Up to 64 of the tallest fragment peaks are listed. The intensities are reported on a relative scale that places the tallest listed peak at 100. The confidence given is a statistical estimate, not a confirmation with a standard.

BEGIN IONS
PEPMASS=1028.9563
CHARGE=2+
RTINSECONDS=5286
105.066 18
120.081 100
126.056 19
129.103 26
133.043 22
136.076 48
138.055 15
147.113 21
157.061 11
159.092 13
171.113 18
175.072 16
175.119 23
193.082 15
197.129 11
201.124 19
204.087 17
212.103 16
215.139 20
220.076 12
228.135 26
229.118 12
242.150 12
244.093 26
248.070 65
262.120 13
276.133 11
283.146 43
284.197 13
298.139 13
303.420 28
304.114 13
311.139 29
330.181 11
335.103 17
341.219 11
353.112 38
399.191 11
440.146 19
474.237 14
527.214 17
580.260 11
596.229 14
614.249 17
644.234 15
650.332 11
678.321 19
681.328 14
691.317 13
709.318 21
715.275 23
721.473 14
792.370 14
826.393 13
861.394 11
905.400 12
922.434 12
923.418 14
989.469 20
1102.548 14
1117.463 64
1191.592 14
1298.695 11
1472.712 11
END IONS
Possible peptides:
* FYTDSIVNPTGFAGFSC[+57.0215]SS [very high]
Elemental formula: C92H129N21O31S; Precursor error: +4.7 ppm; Bond coverage: 10 of 18; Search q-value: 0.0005; Source protein: Pancreatic triacylglycerol lipase (Pnlip, Q6P8U6); Residues: 286-304; Organism: Mus musculus
What each peak is: imm. F 120.081; imm. C(cam) 133.043; imm. Y 136.076; y2-H2O 175.072; y2 193.082; int. SI 201.124; int. NP 212.103; int. SC[+57.0215]-CO 220.076; int. SC[+57.0215] 248.070; int. GFA 276.133; a2 283.146; int. TDS 304.114; b2 311.139; y3-H2O 335.103; y3 353.112; y4 440.146; int. PTGFA 474.237; b4 527.214; b5-H2O 596.229; b5 614.249; y6 644.234; b6-H2O 709.318; y7 715.275; b7 826.393; b8-H2O 922.434; b8-NH3 923.418; y11 1117.463

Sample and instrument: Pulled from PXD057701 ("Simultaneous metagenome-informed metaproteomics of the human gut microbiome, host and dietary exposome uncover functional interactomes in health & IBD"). The study's record names Homo sapiens and Mus musculus. Proteolytic enzyme: trypsin. Fragmentation method: HCD.